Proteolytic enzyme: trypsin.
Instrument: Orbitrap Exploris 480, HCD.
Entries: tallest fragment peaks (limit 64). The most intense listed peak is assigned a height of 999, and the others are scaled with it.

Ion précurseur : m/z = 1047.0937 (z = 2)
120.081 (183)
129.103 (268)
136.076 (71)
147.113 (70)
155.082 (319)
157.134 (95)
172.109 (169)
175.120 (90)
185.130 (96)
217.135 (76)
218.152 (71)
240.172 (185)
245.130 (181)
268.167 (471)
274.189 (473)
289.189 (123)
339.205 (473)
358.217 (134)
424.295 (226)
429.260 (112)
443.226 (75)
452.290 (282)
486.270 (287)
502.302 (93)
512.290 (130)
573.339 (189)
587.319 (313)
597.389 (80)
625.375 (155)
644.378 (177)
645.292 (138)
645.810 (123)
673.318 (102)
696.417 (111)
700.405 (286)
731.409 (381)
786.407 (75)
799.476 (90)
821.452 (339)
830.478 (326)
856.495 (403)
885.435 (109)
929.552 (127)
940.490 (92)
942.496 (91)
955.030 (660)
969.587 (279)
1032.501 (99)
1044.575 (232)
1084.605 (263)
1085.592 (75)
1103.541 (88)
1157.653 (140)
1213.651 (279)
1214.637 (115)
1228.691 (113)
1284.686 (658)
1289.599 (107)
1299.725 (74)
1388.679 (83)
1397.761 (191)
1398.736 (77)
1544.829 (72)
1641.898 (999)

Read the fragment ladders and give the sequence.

A neutral mass of 2092.173 Da follows from the precursor at m/z 1047.0937 with charge 2+.

y series, reading in from the C-terminus, initial value water plus a proton (19.018):
y1 175.120: +156.102 = R
y2 274.189: +99.069 = V
y4 486.270: +212.081 = a gap that may be D + P (this step gives no order)
y5 587.319: +101.049 = T
y6 700.405: +113.086 = L/I
y7 799.476: +99.071 = V
y8 856.495: +57.019 = G
y9 969.587: +113.092 = L/I
y10 1084.605: +115.018 = D
y11 1213.651: +129.046 = E
y12 1284.686: +71.035 = A
y13 1397.761: +113.075 = L/I
y14 1544.829: +147.068 = F
y15 1641.898: +97.069 = P
Delta mass, final y ion to intact peptide (MH+): 451.28 = a gap (residues unknown)

b ladder as read from the N-terminus, with a proton (1.007) as the base:
b2 185.130: +184.123 = a gap that may be A + L/I (this step gives no order)
b4 339.205: +154.075 = a gap that may be G + P (this step gives no order)
b5 452.290: +113.085 = L/I
b7 696.417: +244.127 = a gap that may be F + P, or L/I + M (this step gives no order)

These steps get as far as <184.123><154.075>LPFLAEDLGVLT<212.081>VR, leaving the gaps open. Each L may be isoleucine.

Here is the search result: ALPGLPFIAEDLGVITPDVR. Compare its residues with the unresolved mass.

Gap 184.123 -> AL (184.121)
Gap 154.075 -> PG (154.074)
Gap 212.081 -> PD (212.080)
The peptide's calculated mass is 2092.157 Da.

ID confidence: confident
Peak identities: 120.081 = imm F, 155.082 = internal-PG, 157.134 = a2, 175.120 = y1, 185.130 = b2, 217.135 = internal-PF-CO, 245.130 = internal-PF, 268.167 = internal-LPG, 274.189 = y2, 339.205 = b4, 358.217 = internal-LPF, 424.295 = a5, 452.290 = b5, 486.270 = y4, 512.290 = internal-PGLPF, 587.319 = y5, 625.375 = internal-PGLPFI, 696.417 = b7, 700.405 = y6, 799.476 = y7, 821.452 = y15++, 856.495 = y8, 955.030 = y18++, 969.587 = y9, 1084.605 = y10, 1213.651 = y11, 1284.686 = y12, 1397.761 = y13, 1544.829 = y14, 1641.898 = y15